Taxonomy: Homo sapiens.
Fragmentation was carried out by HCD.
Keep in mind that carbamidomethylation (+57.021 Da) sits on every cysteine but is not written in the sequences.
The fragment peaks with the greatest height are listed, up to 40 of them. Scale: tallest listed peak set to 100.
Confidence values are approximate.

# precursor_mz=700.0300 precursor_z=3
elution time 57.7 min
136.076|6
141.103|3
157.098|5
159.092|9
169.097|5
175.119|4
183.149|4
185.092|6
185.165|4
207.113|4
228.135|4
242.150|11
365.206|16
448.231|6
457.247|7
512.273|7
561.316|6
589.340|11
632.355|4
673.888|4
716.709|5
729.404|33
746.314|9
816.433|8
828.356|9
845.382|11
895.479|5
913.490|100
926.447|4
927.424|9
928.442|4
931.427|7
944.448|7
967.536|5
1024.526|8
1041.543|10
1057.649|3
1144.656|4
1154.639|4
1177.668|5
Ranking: {"LNSNAMDVVLQPSPALSWR": 0.99}
PTMs: none
Molecular formula: C92H148N26O28S
Monoisotopic mass: 2097.0677 Da
Precursor error: +0.2 ppm
Share of listed intensity explained: 83%
Bond coverage: 12 of 18
Protein match: Lysosomal alpha-glucosidase (GAA, P10253)
Precursor neutral mass: 2097.068 Da
Ion assignments: internal-PA-CO 141.103; internal-PS-CO 157.098; imm. W 159.092; internal-PA 169.097; y1 175.119; internal-PS 185.092; b2 228.135; internal-LQ 242.150; y6²⁺ 365.206; y3 448.231; y8²⁺ 457.247; y9-H2O²⁺ 512.273; y4 561.316; y5 632.355; y6 729.404; b7 746.314; y7 816.433; b8-NH3 828.356; b8 845.382; y8-H2O 895.479; y8 913.490; b9-H2O 926.447; b9-NH3 927.424; b9 944.448; y9-NH3 1024.526; y9 1041.543; y10 1154.639